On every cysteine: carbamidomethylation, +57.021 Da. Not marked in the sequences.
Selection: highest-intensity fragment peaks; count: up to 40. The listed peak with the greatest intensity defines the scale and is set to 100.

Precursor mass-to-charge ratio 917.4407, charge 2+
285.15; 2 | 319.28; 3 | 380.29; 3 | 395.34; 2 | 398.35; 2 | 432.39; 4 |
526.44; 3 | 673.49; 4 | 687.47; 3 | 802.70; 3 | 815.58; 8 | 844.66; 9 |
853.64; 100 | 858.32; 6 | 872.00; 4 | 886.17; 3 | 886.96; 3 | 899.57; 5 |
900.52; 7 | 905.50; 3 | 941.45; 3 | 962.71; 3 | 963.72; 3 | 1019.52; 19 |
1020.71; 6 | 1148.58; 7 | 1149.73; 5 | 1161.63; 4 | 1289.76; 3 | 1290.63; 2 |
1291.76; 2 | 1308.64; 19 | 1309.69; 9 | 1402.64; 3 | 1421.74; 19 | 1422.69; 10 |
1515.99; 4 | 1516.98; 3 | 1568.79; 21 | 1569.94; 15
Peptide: KHFICEGCEQLLSGR
Estimated probability: 0.99
Molecular formula: C77H124N24O24S2; Monoisotopic mass: 1832.8662 Da; Mass error: +0.4 ppm; Bond coverage: 12 of 14; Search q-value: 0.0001; Observed mass: 1832.867 Da
Fragment matches: y3+ = 319.28, b3-H2O+ = 395.34, y4+ = 432.39, b4+ = 526.44, y6+ = 673.49, y7+ = 802.70, b6+ = 815.58, y14-H2O++ = 844.66, y14++ = 853.64, y8+ = 962.71, y9+ = 1019.52, y9+ M+1 = 1020.71, y10+ = 1148.58, y10+ M+1 = 1149.73, b9+ = 1161.63, b10+ = 1289.76, y11-NH3+ = 1291.76, y11+ = 1308.64, y11+ M+1 = 1309.69, b11+ = 1402.64, y12+ = 1421.74, y12+ M+1 = 1422.69, b12+ = 1515.99, b12+ M+1 = 1516.98, y13+ = 1568.79, y13+ M+1 = 1569.94

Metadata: Proteolysis: trypsin. Fragment tolerance: 0.5 m/z.